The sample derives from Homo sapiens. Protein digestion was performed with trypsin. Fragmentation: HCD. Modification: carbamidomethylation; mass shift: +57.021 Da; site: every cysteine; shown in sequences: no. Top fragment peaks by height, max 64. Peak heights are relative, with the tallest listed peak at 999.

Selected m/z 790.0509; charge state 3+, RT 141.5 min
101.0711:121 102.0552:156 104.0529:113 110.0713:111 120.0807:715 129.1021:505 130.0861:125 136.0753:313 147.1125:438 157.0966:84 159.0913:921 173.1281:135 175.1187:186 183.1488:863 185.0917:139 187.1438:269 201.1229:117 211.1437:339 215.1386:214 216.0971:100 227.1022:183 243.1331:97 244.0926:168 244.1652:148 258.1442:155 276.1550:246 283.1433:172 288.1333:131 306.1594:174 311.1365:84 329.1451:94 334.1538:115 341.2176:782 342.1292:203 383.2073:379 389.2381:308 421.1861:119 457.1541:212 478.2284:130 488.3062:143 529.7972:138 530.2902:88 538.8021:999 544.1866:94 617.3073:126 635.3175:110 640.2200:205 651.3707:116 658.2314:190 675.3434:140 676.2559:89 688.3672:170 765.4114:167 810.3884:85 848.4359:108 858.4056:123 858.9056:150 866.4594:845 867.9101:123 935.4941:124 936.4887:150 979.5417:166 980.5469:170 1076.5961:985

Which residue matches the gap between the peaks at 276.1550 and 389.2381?
Here the gap is 113.0831, a match for leucine or isoleucine (L/I) with its residue mass of 113.0841.

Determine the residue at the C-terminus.
K = lysine.

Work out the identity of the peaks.
imm(E): 102.0552
imm(F): 120.0807
y1-H2O: 129.1021
y1-NH3: 130.0861
imm(Y): 136.0753
y1: 147.1125
int SP-CO: 157.0966
imm(W): 159.0913
int PI-CO: 183.1488
int SP: 185.0917
a2: 187.1438
int PI: 211.1437
b2: 215.1386
int TN: 216.0971
int PE: 227.1022
int IE: 243.1331
y2-H2O: 258.1442
y2: 276.1550
int TW: 288.1333
int WF-CO: 306.1594
int WF: 334.1538
int PED: 342.1292
y6++: 383.2073
y3: 389.2381
int WFS: 421.1861
int PEDD: 457.1541
int TNYV: 478.2284
y4: 488.3062
y9-H2O++: 529.7972
y9-NH3++: 530.2902
y9++: 538.8021
b5-H2O: 617.3073
b5: 635.3175
y5: 651.3707
int PITNYV: 688.3672
y6: 765.4114
y16-H2O++: 858.4056
y16-NH3++: 858.9056
y7: 866.4594
y8: 979.5417
y8 M+1: 980.5469
y9: 1076.5961

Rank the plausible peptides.
LTWFSPEDDGGSPITNYVIEK
Probability: 99%

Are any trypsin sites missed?
It has none.

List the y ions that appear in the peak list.
y1, y2, y3, y4, y5, y6, y7, y8 and y9.

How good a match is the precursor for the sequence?
The theoretical m/z is 790.0496, which gives an error of +1.6 ppm.

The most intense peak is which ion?
m/z 538.8021 is y9++: the last 9 residues (PITNYVIEK), charge 2+.